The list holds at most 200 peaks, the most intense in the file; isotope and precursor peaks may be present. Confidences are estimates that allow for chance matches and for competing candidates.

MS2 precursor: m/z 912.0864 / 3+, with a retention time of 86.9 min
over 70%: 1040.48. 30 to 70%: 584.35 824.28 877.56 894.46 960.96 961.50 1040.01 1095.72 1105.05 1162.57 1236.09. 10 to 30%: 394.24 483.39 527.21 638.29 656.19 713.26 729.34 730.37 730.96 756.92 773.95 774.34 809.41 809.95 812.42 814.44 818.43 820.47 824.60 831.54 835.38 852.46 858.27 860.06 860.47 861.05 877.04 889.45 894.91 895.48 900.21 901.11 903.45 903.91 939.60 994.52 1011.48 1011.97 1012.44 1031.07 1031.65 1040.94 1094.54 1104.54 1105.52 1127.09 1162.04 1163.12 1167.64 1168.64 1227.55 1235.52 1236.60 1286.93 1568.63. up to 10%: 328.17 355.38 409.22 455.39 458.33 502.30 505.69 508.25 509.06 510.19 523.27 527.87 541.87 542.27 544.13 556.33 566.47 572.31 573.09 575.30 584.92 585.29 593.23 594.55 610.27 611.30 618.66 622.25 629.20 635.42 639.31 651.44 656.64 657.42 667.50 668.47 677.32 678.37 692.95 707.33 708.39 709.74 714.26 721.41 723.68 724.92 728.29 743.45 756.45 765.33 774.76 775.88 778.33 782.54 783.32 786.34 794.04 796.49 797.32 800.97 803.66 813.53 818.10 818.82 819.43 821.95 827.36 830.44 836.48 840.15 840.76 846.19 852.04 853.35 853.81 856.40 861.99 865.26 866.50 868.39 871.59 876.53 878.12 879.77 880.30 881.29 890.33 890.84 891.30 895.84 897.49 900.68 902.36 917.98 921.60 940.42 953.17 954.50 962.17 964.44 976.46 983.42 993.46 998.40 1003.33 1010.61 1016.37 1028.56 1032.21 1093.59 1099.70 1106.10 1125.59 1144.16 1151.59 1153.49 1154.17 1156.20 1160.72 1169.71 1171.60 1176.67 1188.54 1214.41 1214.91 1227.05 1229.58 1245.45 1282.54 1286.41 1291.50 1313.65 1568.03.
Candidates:
- YTFDEGTSDTAYNTGTASGSHLLLGR 99%
PTMs: none; Chemical formula: C117H176N32O44; Precursor error: -5.3 ppm; Explained intensity: 26%; Bond coverage: 17 of 25; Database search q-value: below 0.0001; From protein: Receptor ligand binding region domain-containing protein (AB1Y20_006043, A0AB34J1F1); Protein positions: 233-258; Species: Prymnesium parvum
Fragment ions:
mz,ion
458.33,y4
708.39,y6 +HL
852.46,y8 +GS
939.60,y9 +S
1010.61,y10 +A
1168.64,y12 +GT
635.42,y13²⁺ +T
773.95,y15²⁺ +YN
809.41,y16²⁺ +A
860.06,y17²⁺ +T
960.96,y19²⁺ +SD
1011.48,y20²⁺ +T
1040.48,y21²⁺ +G
1104.54,y22²⁺ +E
1162.04,y23²⁺ +D
1235.52,y24²⁺ +F
824.28,y24³⁺
527.21,b4
656.19,b5 +E
713.26,b6 +G
814.44,b7 +T
1016.37,b9 +SD
1188.54,b11 +TA
812.42,b15²⁺
1095.72,y22-H2O²⁺
394.24,b3-H2O
638.29,b5-H2O
639.31,b5-H2O+i
714.26,b6+i
940.42,y9+i
1169.71,y12+i

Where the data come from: Species of origin: Prymnesium parvum. Conditions of this sample: strain: 12B1; material: lyophilized cell pellet; extract: tryptic peptides (urea/SDS lysate). Proteolytic enzyme: trypsin. Run on Orbitrap Fusion, fragmented with CID. Fragment tolerance: 0.5 m/z.